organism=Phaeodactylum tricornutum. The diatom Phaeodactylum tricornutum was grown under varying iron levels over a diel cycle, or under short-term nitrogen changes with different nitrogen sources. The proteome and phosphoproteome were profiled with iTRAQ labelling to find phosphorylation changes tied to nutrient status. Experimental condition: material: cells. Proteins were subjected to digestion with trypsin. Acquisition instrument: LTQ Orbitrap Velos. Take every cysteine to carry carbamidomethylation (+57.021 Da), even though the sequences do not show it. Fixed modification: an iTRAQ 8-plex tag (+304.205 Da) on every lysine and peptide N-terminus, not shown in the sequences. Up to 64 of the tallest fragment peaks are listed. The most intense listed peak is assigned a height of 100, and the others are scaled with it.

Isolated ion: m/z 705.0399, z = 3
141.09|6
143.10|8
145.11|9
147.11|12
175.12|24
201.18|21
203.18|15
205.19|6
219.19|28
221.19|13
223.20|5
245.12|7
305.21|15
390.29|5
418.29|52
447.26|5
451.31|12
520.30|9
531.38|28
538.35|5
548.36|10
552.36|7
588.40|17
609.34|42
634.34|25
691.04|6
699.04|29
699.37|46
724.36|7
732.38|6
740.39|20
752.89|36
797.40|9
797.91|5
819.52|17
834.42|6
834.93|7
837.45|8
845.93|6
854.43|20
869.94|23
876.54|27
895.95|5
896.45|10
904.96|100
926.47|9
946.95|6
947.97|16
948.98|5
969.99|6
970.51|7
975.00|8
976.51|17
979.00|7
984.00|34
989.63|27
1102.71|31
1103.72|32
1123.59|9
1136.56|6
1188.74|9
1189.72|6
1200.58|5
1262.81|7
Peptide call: TNNPNQFRLDYALSR - high
PTMs: only the fixed ones
Monoisotopic mass: 2112.1019 Da
Error: -1.9 ppm
Explained intensity: 37%
Backbone bonds with an ion: 10 of 14
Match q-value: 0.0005
Observed mass: 2112.098 Da
Residues the ladder does not order: P4-R8
Fragment matches: [(175.12, "y1+"), (245.12, "y2-NH3+"), (305.21, "tag ion"), (520.30, "b2+"), (609.34, "y5+"), (634.34, "b3+"), (699.04, "precursor-H2O+++"), (699.37, "precursor-NH3+++"), (724.36, "y6+"), (740.39, "y12++"), (752.89, "b10++"), (797.40, "y13++"), (834.42, "b11++"), (834.93, "b11++ 13C"), (837.45, "y7+"), (845.93, "y14-NH3++"), (854.43, "y14++"), (869.94, "b12++"), (926.47, "b13++"), (969.99, "b14++"), (976.51, "y8-NH3+"), (1123.59, "y9-NH3+")]